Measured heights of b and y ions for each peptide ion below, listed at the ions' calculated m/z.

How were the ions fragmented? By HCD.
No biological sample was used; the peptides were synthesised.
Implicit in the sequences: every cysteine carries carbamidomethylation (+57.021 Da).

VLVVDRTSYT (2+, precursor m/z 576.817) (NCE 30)
pico 120.066 intens. 90 <y1+>
pico 213.160 intens. 829 <b2+>
pico 283.129 intens. 60 <y2+>
pico 312.228 intens. 160 <b3+>
pico 470.740 intens. 20 <y8++>
pico 627.310 intens. 60 <y5+>
pico 682.425 intens. 20 <b6+>
pico 742.337 intens. 250 <y6+>
pico 783.472 intens. 20 <b7+>
pico 841.405 intens. 659 <y7+>
pico 870.504 intens. 100 <b8+>
pico 940.473 intens. 999 <y8+>
pico 1033.568 intens. 50 <b9+>
pico 1053.557 intens. 100 <y9+>

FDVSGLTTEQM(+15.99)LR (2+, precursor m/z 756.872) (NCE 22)
pico 175.119 intens. 146 <y1+>
pico 263.103 intens. 479 <b2+>
pico 288.203 intens. 104 <y2+>
pico 362.171 intens. 395 <b3+>
pico 435.238 intens. 125 <y3+>
pico 449.203 intens. 270 <b4+>
pico 506.225 intens. 146 <b5+>
pico 532.774 intens. 21 <y9++>
pico 563.297 intens. 291 <y4+>
pico 576.290 intens. 208 <y10++>
pico 619.309 intens. 437 <b6+>
pico 625.824 intens. 437 <y11++>
pico 683.338 intens. 21 <y12++>
pico 692.340 intens. 312 <y5+>
pico 720.356 intens. 166 <b7+>
pico 793.387 intens. 562 <y6+>
pico 821.404 intens. 42 <b8+>
pico 894.435 intens. 999 <y7+>
pico 950.447 intens. 42 <b9+>
pico 1007.519 intens. 166 <y8+>
pico 1064.541 intens. 375 <y9+>
pico 1151.573 intens. 458 <y10+>
pico 1250.641 intens. 42 <y11+>
pico 1338.625 intens. 21 <b12+>

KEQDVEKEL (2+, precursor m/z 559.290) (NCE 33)
pico 132.102 intens. 161 <y1+>
pico 258.145 intens. 290 <b2+>
pico 261.145 intens. 129 <y2+>
pico 386.203 intens. 129 <b3+>
pico 389.239 intens. 370 <y3+>
pico 429.222 intens. 32 <b7++>
pico 493.743 intens. 999 <b8++>
pico 501.230 intens. 338 <b4+>
pico 518.282 intens. 161 <y4+>
pico 600.299 intens. 419 <b5+>
pico 617.350 intens. 97 <y5+>
pico 729.341 intens. 950 <b6+>
pico 732.377 intens. 97 <y6+>
pico 857.436 intens. 483 <b7+>
pico 860.436 intens. 161 <y7+>
pico 986.479 intens. 64 <b8+>
pico 989.479 intens. 226 <y8+>

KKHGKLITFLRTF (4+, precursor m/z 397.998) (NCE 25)
pico 129.102 intens. 70 <b2++>
pico 166.086 intens. 90 <y1+>
pico 257.197 intens. 50 <b2+>
pico 267.134 intens. 40 <y2+>
pico 268.663 intens. 70 <y4++>
pico 302.868 intens. 70 <b8+++>
pico 342.197 intens. 90 <y5++>
pico 346.732 intens. 30 <b6++>
pico 351.890 intens. 30 <b9+++>
pico 380.238 intens. 20 <y9+++>
pico 392.721 intens. 10 <y6++>
pico 394.256 intens. 30 <b3+>
pico 403.274 intens. 150 <b7++>
pico 423.235 intens. 539 <y3+>
pico 441.619 intens. 50 <b11+++>
pico 453.798 intens. 360 <b8++>
pico 475.301 intens. 40 <b12+++>
pico 527.332 intens. 210 <b9++>
pico 536.319 intens. 999 <y4+>
pico 683.388 intens. 350 <y5+>
pico 692.457 intens. 20 <b6+>
pico 784.435 intens. 40 <y6+>
pico 805.541 intens. 10 <b7+>

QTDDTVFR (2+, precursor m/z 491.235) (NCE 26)
pico 175.119 intens. 310 <y1+>
pico 230.114 intens. 100 <b2+>
pico 261.655 intens. 10 <y4++>
pico 322.187 intens. 999 <y2+>
pico 345.140 intens. 20 <b3+>
pico 421.256 intens. 599 <y3+>
pico 427.206 intens. 20 <y7++>
pico 522.303 intens. 759 <y4+>
pico 637.330 intens. 450 <y5+>
pico 752.357 intens. 779 <y6+>
pico 853.405 intens. 220 <y7+>

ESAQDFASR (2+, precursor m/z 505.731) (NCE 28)
pico 175.119 intens. 70 <y1+>
pico 217.082 intens. 100 <b2+>
pico 240.632 intens. 10 <y4++>
pico 262.151 intens. 290 <y2+>
pico 288.119 intens. 20 <b3+>
pico 333.188 intens. 509 <y3+>
pico 362.175 intens. 120 <y6++>
pico 397.693 intens. 80 <y7++>
pico 416.178 intens. 10 <b4+>
pico 441.209 intens. 30 <y8++>
pico 480.257 intens. 559 <y4+>
pico 531.205 intens. 10 <b5+>
pico 595.283 intens. 999 <y5+>
pico 723.342 intens. 330 <y6+>
pico 794.379 intens. 260 <y7+>
pico 881.411 intens. 50 <y8+>

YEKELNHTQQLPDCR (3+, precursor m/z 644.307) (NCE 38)
pico 175.119 intens. 70 <y1+>
pico 274.118 intens. 40 <y4++>
pico 293.113 intens. 70 <b2+>
pico 335.150 intens. 999 <y2+>
pico 421.208 intens. 10 <b3+>
pico 450.177 intens. 30 <y3+>
pico 508.246 intens. 10 <b8++>
pico 547.229 intens. 410 <y4+>
pico 550.251 intens. 50 <b4+>
pico 572.275 intens. 20 <b9++>
pico 577.772 intens. 20 <y9++>
pico 634.794 intens. 10 <y10++>
pico 636.304 intens. 10 <b10++>
pico 660.313 intens. 120 <y5+>
pico 691.336 intens. 10 <y11++>
pico 755.857 intens. 10 <y12++>
pico 777.378 intens. 10 <b6+>
pico 788.372 intens. 100 <y6+>
pico 819.904 intens. 30 <y13++>
pico 914.437 intens. 10 <b7+>
pico 916.431 intens. 100 <y7+>
pico 1017.478 intens. 110 <y8+>
pico 1154.537 intens. 30 <y9+>
pico 1268.580 intens. 20 <y10+>

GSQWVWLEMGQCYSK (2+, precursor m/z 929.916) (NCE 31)
pico 145.061 intens. 20 <b2+>
pico 147.113 intens. 30 <y1+>
pico 234.145 intens. 100 <y2+>
pico 273.119 intens. 260 <b3+>
pico 397.208 intens. 90 <y3+>
pico 459.199 intens. 330 <b4+>
pico 557.239 intens. 250 <y4+>
pico 558.267 intens. 200 <b5+>
pico 685.297 intens. 60 <y5+>
pico 742.319 intens. 330 <y6+>
pico 744.346 intens. 90 <b6+>
pico 857.430 intens. 60 <b7+>
pico 873.359 intens. 350 <y7+>
pico 986.473 intens. 40 <b8+>
pico 1002.402 intens. 440 <y8+>
pico 1115.486 intens. 440 <y9+>
pico 1117.514 intens. 20 <b9+>
pico 1301.565 intens. 999 <y10+>
pico 1400.634 intens. 300 <y11+>
pico 1586.713 intens. 120 <y12+>

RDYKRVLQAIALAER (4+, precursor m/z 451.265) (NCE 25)
pico 175.119 intens. 30 <y1+>
pico 244.645 intens. 60 <y4++>
pico 272.135 intens. 50 <b2+>
pico 280.164 intens. 40 <y5++>
pico 304.162 intens. 50 <y2+>
pico 336.706 intens. 20 <y6++>
pico 353.873 intens. 10 <b8+++>
pico 375.199 intens. 320 <y3+>
pico 377.552 intens. 150 <b9+++>
pico 415.247 intens. 70 <b10+++>
pico 438.926 intens. 40 <b11+++>
pico 488.283 intens. 310 <y4+>
pico 510.975 intens. 30 <y13+++>
pico 530.307 intens. 80 <b8++>
pico 559.320 intens. 689 <y5+>
pico 565.825 intens. 999 <b9++>
pico 622.367 intens. 270 <b10++>
pico 657.886 intens. 320 <b11++>
pico 672.404 intens. 20 <y6+>
pico 714.428 intens. 30 <b12++>

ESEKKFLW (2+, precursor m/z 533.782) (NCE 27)
pico 205.097 intens. 999 <y1+>
pico 217.082 intens. 130 <b2+>
pico 318.181 intens. 200 <y2+>
pico 346.124 intens. 30 <b3+>
pico 361.223 intens. 80 <y5++>
pico 425.745 intens. 60 <y6++>
pico 431.737 intens. 60 <b7++>
pico 465.250 intens. 30 <y3+>
pico 469.261 intens. 290 <y7++>
pico 593.345 intens. 140 <y4+>
pico 602.314 intens. 80 <b5+>
pico 721.440 intens. 200 <y5+>
pico 749.383 intens. 130 <b6+>
pico 850.482 intens. 140 <y6+>
pico 862.467 intens. 619 <b7+>
pico 937.514 intens. 60 <y7+>

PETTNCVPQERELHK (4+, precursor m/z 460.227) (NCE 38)
pico 147.113 intens. 240 <y1+>
pico 227.103 intens. 250 <b2+>
pico 284.172 intens. 120 <y2+>
pico 328.150 intens. 210 <b3+>
pico 346.189 intens. 20 <y8+++>
pico 397.256 intens. 30 <y3+>
pico 429.198 intens. 180 <b4+>
pico 470.254 intens. 40 <y7++>
pico 518.780 intens. 999 <y8++>
pico 543.241 intens. 190 <b5+>
pico 568.315 intens. 40 <y9++>
pico 648.330 intens. 10 <y10++>
pico 682.399 intens. 30 <y5+>
pico 703.272 intens. 100 <b6+>
pico 811.442 intens. 120 <y6+>
pico 939.501 intens. 130 <y7+>
pico 1036.553 intens. 40 <y8+>

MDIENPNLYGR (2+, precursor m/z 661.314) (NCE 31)
pico 175.119 intens. 30 <y1+>
pico 232.140 intens. 100 <y2+>
pico 247.075 intens. 420 <b2+>
pico 360.159 intens. 130 <b3+>
pico 360.195 intens. 40 <y6++>
pico 395.204 intens. 140 <y3+>
pico 417.217 intens. 20 <y7++>
pico 489.201 intens. 60 <b4+>
pico 508.288 intens. 50 <y4+>
pico 603.244 intens. 30 <b5+>
pico 622.331 intens. 60 <y5+>
pico 719.383 intens. 999 <y6+>
pico 833.426 intens. 490 <y7+>
pico 962.469 intens. 440 <y8+>
pico 1075.553 intens. 130 <y9+>
pico 1190.580 intens. 120 <y10+>

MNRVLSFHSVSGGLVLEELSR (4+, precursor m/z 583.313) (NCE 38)
pico 175.119 intens. 350 <y1+>
pico 262.151 intens. 160 <y2+>
pico 375.235 intens. 250 <y3+>
pico 402.192 intens. 30 <b3+>
pico 493.255 intens. 190 <b8++>
pico 504.278 intens. 529 <y4+>
pico 536.771 intens. 480 <b9++>
pico 586.306 intens. 140 <b10++>
pico 614.344 intens. 40 <b5+>
pico 629.822 intens. 130 <b11++>
pico 633.320 intens. 859 <y5+>
pico 658.332 intens. 210 <b12++>
pico 686.843 intens. 999 <b13++>
pico 701.376 intens. 40 <b6+>
pico 743.385 intens. 310 <b14++>
pico 746.404 intens. 589 <y6+>
pico 845.473 intens. 90 <y7+>
pico 848.445 intens. 210 <b7+>
pico 985.504 intens. 140 <b8+>